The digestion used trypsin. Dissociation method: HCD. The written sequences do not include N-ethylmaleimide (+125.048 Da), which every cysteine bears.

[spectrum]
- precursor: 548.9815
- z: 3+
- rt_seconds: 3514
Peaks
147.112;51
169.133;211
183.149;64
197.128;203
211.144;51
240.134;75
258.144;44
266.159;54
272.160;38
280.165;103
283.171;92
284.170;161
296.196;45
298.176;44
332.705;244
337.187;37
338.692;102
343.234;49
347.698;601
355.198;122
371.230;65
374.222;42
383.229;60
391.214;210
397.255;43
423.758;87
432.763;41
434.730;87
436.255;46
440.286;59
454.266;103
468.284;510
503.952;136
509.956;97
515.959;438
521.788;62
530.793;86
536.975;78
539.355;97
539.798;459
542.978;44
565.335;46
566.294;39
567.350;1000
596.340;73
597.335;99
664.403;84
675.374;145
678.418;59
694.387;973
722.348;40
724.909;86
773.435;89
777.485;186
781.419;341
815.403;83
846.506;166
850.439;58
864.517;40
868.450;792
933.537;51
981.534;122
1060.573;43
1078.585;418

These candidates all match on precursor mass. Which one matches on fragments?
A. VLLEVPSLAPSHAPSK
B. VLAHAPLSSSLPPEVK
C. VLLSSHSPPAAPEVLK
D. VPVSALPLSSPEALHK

D: VPVSALPLSSPEALHK.

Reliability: 0.99
Annotated peaks:
b6 567.350
y6 694.387
y8 868.450
y6²⁺ 347.698
int PVSAL 468.284
y10²⁺ 539.798
y15³⁺ 515.959
y10 1078.585
y7 781.419
a2 169.133
y7²⁺ 391.214
b2 197.128
b8 777.485
b9-H2O 846.506
y2 284.170
y13²⁺ 675.374
int PVSA 355.198
y9 981.534
int PLS-H2O 280.165
b5 454.266
y6-H2O²⁺ 338.692
y5 597.335
a6 539.355
y15²⁺ 773.435
y8²⁺ 434.730
y10-H2O²⁺ 530.793
y14²⁺ 724.909
b7 664.403
int VSA-H2O 240.134
y11²⁺ 596.340
int VSAL 371.230
int LP-CO 183.149
b4 383.229
y8-H2O 850.439
y2-H2O 266.159
y1 147.112
int LP 211.144
b10-H2O 933.537
int PVSALP 565.335
b5-H2O 436.255
b3 296.196
precursor-H2O³⁺ 542.978
int PLS 298.176
int VSA 258.144
y3 397.255
y10-H2O 1060.573
b9 864.517
int SAL 272.160